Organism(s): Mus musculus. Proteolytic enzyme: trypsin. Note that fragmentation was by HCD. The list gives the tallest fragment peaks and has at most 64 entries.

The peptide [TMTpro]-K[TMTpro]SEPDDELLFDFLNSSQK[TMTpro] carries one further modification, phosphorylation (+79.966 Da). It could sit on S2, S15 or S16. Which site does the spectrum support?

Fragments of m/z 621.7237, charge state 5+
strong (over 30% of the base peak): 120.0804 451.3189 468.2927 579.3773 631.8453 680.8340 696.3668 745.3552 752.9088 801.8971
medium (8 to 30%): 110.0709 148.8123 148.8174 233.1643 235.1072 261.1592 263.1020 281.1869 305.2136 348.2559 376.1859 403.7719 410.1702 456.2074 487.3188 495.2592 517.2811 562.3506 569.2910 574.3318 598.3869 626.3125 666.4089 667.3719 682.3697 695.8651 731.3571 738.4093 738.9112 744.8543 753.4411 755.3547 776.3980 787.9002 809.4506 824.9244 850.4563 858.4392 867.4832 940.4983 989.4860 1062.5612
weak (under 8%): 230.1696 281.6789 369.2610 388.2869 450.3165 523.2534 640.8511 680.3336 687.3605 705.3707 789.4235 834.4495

b6++ at 680.8340, b7++ at 745.3552 and b8++ at 801.8971 can be explained by S2 but not by S15. b6++ at 680.8340, b7++ at 745.3552 and b8++ at 801.8971 can be matched with the modification on S2, but not with it on S16. The site turns out to be S2: [TMTpro]-K[TMTpro]S[Phospho]EPDDELLFDFLNSSQK[TMTpro].

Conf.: near certain
Fragment assignments: y1 451.3189 | y2 579.3773 | y3 666.4089 | y4 753.4411 | y5 867.4832 | b1++ 369.2610 | b3++ 517.2811 | b6++ 680.8340 | b7++ 745.3552 | b8++ 801.8971 | b9++ 858.4392 | b11++ 989.4860 | y2-NH3 562.3506 | y2-NH3++ 281.6789 | y5-NH3 850.4563 | b2-H3PO4++ 403.7719 | b3-H3PO4++ 468.2927 | b5-H3PO4++ 574.3318 | b6-H3PO4++ 631.8453 | b7-H3PO4++ 696.3668 | b8-H3PO4++ 752.9088 | b9-H3PO4++ 809.4506 | b11-H3PO4++ 940.4983 | LF-CO internal 233.1643 | FD-CO internal 235.1072 | LF internal 261.1592 | FD internal 263.1020 | LFD internal 376.1859 | FDF internal 410.1702 | LFDF internal 523.2534 | immonium F 120.0804 | tag ion 305.2136